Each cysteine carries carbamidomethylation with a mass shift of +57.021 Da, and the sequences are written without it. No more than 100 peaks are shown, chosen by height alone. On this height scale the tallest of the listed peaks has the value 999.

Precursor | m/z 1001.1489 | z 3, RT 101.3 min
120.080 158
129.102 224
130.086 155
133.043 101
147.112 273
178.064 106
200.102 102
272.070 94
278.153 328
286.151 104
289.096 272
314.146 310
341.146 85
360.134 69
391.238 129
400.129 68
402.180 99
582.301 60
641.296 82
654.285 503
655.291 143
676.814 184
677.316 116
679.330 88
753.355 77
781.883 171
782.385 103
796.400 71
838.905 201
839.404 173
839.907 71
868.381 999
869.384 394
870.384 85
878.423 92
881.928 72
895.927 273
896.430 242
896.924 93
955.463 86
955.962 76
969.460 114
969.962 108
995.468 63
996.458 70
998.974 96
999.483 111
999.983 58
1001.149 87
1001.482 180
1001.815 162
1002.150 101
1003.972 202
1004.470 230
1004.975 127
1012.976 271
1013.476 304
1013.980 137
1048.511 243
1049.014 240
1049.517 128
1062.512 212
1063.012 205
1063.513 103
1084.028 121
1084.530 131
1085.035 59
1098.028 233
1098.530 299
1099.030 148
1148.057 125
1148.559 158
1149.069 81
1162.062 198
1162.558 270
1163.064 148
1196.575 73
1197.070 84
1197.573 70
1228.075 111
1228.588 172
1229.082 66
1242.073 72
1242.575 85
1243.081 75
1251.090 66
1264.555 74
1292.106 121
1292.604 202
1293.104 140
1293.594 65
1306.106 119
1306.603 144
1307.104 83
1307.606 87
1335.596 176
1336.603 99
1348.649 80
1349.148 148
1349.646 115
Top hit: (+27.99)-ERPQDVDQREAPLNNFSVAQCQLMK (45%)
Measured neutral mass: 3000.425 Da
Identified fragments: Imm-F 120.080, y1-18 129.102, y1-17 130.086, Imm-C(cam) 133.043, y1 147.112, int AQ 200.102, y2 278.153, a2 286.151, int QC 289.096, b2 314.146, int PQD 341.146, int AQC 360.134, y3 391.238, int CQL 402.180, b10(2+) 641.296, b5 654.285, b5 iso1 655.291, b11(2+) 676.814, b11(2+) iso1 677.316, y5 679.330, b6 753.355, b13(2+) 781.883, b13(2+) iso1 782.385, b14(2+) 838.905, b14(2+) iso1 839.404, b14(2+) iso2 839.907, b7 868.381, b7 iso1 869.384, b7 iso2 870.384, y7 878.423, b15(2+) 895.927, b15(2+) iso1 896.430, b15(2+) iso2 896.924, b16(2+) 969.460, b16(2+) iso1 969.962, parent-17(3+) 995.468, parent(3+) 1001.149, parent(3+) iso1 1001.482, parent(3+) iso2 1001.815, parent(3+) iso3 1002.150, b17-18(2+) 1003.972, b17-18(2+) iso1 1004.470, b17-18(2+) iso2 1004.975, b17(2+) 1012.976, b17(2+) iso1 1013.476, b17(2+) iso2 1013.980, b18(2+) 1062.512, b18(2+) iso1 1063.012, b18(2+) iso2 1063.513, b19(2+) 1098.028, b19(2+) iso1 1098.530, b19(2+) iso2 1099.030, b20(2+) 1162.062, b20(2+) iso1 1162.558, b20(2+) iso2 1163.064, b21(2+) 1242.073, b21(2+) iso1 1242.575, b21(2+) iso2 1243.081, b10-17 1264.555, b22(2+) 1306.106, b22(2+) iso1 1306.603, b22(2+) iso2 1307.104, b22(2+) iso3 1307.606, b11-17 1335.596, b11-17 iso1 1336.603

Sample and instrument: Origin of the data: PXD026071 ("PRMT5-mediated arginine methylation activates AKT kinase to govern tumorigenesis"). Biological source: Homo sapiens. The study asks whether arginine methylation directly regulates AKT kinase activity and identifies PRMT5-mediated symmetric dimethylation of AKT1 at R391. For mass spectrometry, HA-AKT1 was expressed in HEK293T cells, immunoprecipitated, gel-purified and digested to map the methylation site. Sample details: strain: HEK293T; material: cells; genotype: HA-AKT1 overexpression; time: 48 h post transfection; extract: HA immunoprecipitation, AKT1 gel band. Digestion protease: trypsin. Acquisition details: instrument Orbitrap Fusion Lumos, fragmentation HCD.